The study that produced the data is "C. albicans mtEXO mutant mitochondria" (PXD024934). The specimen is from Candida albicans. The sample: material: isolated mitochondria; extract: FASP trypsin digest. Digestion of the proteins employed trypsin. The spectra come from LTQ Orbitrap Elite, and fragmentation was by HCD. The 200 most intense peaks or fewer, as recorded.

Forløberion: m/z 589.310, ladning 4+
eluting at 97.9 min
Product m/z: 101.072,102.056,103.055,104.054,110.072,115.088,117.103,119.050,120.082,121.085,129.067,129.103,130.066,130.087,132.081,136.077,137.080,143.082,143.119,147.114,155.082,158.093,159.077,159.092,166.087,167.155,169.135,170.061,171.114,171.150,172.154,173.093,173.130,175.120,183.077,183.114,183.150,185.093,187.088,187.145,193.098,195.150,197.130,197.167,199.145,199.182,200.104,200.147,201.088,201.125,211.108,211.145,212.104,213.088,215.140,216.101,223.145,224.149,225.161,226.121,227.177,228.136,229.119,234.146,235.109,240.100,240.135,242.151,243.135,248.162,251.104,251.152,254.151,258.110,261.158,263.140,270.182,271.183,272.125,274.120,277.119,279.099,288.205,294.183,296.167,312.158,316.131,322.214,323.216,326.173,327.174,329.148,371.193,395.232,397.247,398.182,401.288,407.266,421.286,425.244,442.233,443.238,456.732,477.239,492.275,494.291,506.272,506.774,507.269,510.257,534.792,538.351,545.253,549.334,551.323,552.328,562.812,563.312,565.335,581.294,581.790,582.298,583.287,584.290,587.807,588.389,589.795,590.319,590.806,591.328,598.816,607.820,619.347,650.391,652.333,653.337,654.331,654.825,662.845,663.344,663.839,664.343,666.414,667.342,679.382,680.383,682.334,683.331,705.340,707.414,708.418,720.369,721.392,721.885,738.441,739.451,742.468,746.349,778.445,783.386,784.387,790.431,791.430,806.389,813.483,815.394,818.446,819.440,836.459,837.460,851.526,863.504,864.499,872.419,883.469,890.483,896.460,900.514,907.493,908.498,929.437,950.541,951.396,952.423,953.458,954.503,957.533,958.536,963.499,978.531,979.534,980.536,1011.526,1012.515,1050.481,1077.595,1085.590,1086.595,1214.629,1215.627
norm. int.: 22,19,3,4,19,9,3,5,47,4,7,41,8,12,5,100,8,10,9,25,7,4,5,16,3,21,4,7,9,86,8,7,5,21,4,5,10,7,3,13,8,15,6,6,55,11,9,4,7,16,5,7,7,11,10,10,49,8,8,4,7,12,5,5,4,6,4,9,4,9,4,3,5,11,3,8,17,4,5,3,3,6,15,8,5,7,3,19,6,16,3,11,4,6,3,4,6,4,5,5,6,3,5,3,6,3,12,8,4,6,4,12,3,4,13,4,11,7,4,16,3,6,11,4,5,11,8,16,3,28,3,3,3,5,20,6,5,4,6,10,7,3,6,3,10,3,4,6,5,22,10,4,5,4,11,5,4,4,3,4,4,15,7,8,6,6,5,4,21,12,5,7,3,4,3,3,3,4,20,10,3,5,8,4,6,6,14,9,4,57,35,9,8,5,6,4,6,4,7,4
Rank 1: SKHELYGPVILSTGGYAADFTK (high)
Modified residues: none
Explained intensity: 23%
Source protein: Fumarate reductase (OSM2, Q5AKX2)
Neutral mass: 2353.211 Da
Stretches of unproven order: S1-P8, S12-T13, G15-Y16
Identified fragments: 102.056 (imm. E), 110.072 (imm. H), 120.082 (imm. F), 121.085 (imm. F isotope), 129.103 (y1-H2O), 130.087 (y1-NH3), 136.077 (imm. Y), 137.080 (imm. Y isotope), 147.114 (y1), 216.101 (internal TGG), 248.162 (y2), 254.151 (internal GPV), 258.110 (internal AAD), 395.232 (y3), 456.732 (b8++), 506.272 (b9++), 506.774 (b9++ isotope), 510.257 (y4), 562.812 (b10++), 563.312 (b10++ isotope), 581.294 (y5), 582.298 (y5 isotope), 619.347 (b11++), 652.333 (y6), 653.337 (y6 isotope), 663.344 (y13-H2O++), 721.885 (y14++), 872.419 (y8), 929.437 (y9), 1011.526 (b9)
Likely interfering peptide: VVAAEGVGSLFK [z=2] - 199.145 (b2), 270.182 (b3), 294.183 (y2), 407.266 (y3), 551.323 (y5), 650.391 (y6), 707.414 (y7), 836.459 (y8), 907.493 (y9), 978.531 (y10), 1077.595 (y11)